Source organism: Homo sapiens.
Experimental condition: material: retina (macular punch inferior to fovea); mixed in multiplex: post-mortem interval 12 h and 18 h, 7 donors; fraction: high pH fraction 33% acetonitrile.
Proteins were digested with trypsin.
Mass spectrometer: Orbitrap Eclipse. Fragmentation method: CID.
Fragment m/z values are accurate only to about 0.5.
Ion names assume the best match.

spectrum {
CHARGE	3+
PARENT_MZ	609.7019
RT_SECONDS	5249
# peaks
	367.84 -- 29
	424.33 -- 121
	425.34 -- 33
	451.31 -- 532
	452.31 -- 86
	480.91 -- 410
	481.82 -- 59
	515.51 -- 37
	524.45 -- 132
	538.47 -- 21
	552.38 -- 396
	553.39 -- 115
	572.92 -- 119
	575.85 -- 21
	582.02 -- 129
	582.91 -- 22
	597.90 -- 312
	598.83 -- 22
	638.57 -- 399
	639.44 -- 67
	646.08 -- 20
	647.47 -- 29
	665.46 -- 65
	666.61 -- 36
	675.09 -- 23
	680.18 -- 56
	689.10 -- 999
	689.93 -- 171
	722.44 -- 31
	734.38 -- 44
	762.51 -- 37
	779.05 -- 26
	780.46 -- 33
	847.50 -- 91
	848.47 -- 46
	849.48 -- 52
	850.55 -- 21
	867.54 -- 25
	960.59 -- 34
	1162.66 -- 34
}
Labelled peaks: {"424.33": "b5++", "451.31": "y1", "452.31": "y1 isotope", "480.91": "b6++", "515.51": "b7-H2O++", "524.45": "b7++", "538.47": "y7-H2O++", "552.38": "y2", "553.39": "y2 isotope", "572.92": "b8-H2O++", "582.02": "b8++", "638.57": "b9++", "647.47": "y3-H2O", "665.46": "y3", "666.61": "y3 isotope", "689.10": "b10++", "734.38": "b4", "762.51": "y4-H2O", "780.46": "y4", "847.50": "b5", "848.47": "b5 isotope", "849.48": "y5-H2O", "850.55": "y5-H2O isotope", "867.54": "y5", "960.59": "b6", "1162.66": "b8"}
Possible sequences:
1. (tmtpro)-MNIALLSDLTK(tmtpro): firm
Modifications: a TMTpro tag on the N-terminus and a TMTpro tag on K11
Mass error: +0.3 ppm
Matched intensity: 82%
Backbone bonds with an ion: 7 of 10
Organism: Homo sapiens
Precursor neutral mass: 1826.084 Da
Residues the ladder does not order: M1-A4